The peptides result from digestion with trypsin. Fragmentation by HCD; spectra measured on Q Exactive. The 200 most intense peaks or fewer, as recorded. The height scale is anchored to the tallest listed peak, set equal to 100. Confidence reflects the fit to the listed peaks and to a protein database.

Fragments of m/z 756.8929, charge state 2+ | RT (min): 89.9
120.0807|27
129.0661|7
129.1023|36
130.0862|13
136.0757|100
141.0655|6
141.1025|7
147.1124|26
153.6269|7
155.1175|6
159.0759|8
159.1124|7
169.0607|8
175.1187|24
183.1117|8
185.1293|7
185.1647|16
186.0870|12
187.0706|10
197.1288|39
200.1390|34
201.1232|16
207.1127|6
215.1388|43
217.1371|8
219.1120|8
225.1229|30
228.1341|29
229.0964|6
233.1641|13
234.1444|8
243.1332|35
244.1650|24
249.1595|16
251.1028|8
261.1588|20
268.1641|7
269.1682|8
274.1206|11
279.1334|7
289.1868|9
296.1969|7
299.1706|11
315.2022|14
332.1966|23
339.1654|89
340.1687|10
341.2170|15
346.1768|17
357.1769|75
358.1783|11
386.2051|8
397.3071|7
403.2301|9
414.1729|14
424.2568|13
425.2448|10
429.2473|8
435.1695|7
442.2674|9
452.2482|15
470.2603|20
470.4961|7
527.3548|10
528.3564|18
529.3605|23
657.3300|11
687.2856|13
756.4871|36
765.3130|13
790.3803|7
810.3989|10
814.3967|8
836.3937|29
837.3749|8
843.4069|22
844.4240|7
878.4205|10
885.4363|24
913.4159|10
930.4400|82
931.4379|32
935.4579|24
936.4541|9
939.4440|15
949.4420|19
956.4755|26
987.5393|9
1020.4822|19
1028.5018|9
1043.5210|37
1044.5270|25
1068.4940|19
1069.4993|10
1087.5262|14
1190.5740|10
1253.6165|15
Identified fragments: 147.1124 (y1 +K), 244.1650 (y2 +P), 315.2022 (y3 +A), 429.2473 (y4 +N), 657.3300 (y6 +NN), 843.4069 (y7 +W), 930.4400 (y8 +S), 1043.5210 (y9 +I), 243.1332 (b2 +EL), 357.1769 (b3 +N), 470.2603 (b4 +L), 129.1023 (y1-18), 130.0862 (y1-17), 913.4159 (y8-17), 1253.6165 (y11-17), 225.1229 (b2-18), 339.1654 (b3-18), 452.2482 (b4-18), 215.1388 (a2), 442.2674 (a4), 341.2170 (LNL internal), 414.1729 (NNNA internal), 340.1687 (b3-18 isotope), 358.1783 (b3 isotope), 931.4379 (y8 isotope), 1044.5270 (y9 isotope)
Best hit: ELNLISWNNNAPK (very high)
Chemical formula: C67H105N19O21; Error: -1.3 ppm; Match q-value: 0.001; Residues the ladder does not order: E1-L2